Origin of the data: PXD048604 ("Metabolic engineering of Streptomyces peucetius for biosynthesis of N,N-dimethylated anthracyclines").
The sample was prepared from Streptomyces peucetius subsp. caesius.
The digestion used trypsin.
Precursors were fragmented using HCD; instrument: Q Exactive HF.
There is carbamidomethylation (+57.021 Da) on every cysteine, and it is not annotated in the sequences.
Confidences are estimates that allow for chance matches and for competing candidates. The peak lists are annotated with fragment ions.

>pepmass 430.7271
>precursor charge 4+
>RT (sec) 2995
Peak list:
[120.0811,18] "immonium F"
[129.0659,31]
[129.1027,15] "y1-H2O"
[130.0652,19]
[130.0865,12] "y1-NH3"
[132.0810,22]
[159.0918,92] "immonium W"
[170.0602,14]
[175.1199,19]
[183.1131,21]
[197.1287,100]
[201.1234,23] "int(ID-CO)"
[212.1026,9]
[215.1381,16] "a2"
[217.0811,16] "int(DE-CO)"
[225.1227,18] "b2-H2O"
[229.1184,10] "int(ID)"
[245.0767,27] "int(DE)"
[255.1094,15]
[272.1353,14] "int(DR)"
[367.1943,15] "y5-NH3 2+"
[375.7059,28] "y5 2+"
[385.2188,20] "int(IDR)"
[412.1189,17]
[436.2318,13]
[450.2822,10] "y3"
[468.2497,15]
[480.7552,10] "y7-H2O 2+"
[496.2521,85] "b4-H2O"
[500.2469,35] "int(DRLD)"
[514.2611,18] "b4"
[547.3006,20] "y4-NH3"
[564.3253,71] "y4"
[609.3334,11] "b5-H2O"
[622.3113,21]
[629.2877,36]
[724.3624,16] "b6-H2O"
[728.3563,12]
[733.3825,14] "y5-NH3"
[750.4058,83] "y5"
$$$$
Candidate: EIDRLDEVWNRFK (fairly confident)
Mods: none
Error: +3.1 ppm